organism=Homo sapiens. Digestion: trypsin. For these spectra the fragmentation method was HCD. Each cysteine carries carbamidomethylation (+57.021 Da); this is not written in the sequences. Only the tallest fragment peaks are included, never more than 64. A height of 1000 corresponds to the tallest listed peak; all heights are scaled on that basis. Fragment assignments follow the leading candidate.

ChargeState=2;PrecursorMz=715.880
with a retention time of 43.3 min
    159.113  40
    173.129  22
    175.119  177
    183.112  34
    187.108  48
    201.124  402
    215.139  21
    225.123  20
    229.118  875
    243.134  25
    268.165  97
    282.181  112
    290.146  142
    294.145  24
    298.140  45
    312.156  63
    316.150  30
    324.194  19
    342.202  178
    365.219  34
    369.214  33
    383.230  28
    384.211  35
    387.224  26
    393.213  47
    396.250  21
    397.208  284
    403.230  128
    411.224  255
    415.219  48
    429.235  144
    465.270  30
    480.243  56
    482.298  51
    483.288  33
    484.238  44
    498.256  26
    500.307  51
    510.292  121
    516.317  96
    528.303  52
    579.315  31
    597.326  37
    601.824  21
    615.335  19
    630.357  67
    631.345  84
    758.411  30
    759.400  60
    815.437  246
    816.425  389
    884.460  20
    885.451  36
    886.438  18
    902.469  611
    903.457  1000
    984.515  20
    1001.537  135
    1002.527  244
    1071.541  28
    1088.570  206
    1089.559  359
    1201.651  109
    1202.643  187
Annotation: {"y1": 175.119, "y2": 290.146, "y3": 403.230, "y4": 516.317, "y5": 631.345, "y6": 759.400, "y7": 816.425, "y8": 903.457, "y9": 1002.527, "y10": 1089.559, "y11": 1202.643, "y11 2+": 601.824, "b2": 229.118, "b3": 342.202, "b4": 429.235, "b5": 528.303, "b6": 615.335, "y8-H2O": 885.451, "y9-H2O": 984.515, "y10-H2O": 1071.541, "b3-H2O": 324.194, "b4-H2O": 411.224, "b5-H2O": 510.292, "b6-H2O": 597.326, "a2": 201.124, "a5": 500.307, "int SV-CO": 159.113, "int SV": 187.108, "int EL-CO": 215.139, "int EL-H2O": 225.123, "int EL": 243.134, "int LSVS": 387.224}
Leading candidate: VELSVSGQN(deam)LLDR
Certainty: 55%
Competing matches: VELSVSGQ(deam)NLLDR (confidence 45%)
From protein: Copine-2 (CPNE2, Q96FN4) | Position in protein: 26-38 | Measured neutral mass: 1429.745 Da